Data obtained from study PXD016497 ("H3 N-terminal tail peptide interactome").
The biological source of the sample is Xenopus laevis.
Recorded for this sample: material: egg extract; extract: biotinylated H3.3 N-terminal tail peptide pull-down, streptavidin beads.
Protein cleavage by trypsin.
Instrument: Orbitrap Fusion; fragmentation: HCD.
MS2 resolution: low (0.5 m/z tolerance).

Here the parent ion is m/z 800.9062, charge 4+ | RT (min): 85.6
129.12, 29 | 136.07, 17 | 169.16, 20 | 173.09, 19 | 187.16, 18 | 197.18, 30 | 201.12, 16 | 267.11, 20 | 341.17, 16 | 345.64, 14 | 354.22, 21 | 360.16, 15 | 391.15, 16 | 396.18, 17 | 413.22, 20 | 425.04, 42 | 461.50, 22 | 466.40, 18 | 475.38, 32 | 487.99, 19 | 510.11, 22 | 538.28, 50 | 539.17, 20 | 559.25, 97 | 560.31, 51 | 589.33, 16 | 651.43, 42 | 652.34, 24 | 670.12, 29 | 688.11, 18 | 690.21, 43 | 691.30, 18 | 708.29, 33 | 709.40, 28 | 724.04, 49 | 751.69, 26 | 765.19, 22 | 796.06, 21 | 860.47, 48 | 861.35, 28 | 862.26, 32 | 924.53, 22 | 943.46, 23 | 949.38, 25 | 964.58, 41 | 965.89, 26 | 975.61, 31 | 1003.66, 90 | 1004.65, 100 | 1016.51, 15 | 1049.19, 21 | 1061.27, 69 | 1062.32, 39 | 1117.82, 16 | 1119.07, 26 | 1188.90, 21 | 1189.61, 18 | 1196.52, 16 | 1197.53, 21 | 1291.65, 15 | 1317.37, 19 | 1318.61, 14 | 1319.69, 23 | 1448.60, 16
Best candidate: HESAILGTGTIDPFDEAKESEIGLMPTTIK 99%
Intensity explained: 44%; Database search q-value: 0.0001; Order not fixed by the main ion series: H1-E2, G9-T10, P13-A17, K18-E19, S20-I22, G23-L24, P26-K30
Matched peaks: 559.25 is y5, 690.21 is y6, 860.47 is y8, 1189.61 is y11, 724.04 is y13²⁺, 1003.66 is y18²⁺, 1061.27 is y19²⁺, 1117.82 is y20²⁺, 1196.52 is y22²⁺, 267.11 is b2, 354.22 is b3, 425.04 is b4, 538.28 is b5, 651.43 is b6, 708.29 is b7, 129.12 is y1-H2O, 949.38 is b10-H2O, 510.11 is a5, 345.64 is y6²⁺ or b7-H2O²⁺, 539.17 is b5 13C, 691.30 is y6 13C, 861.35 is y8 13C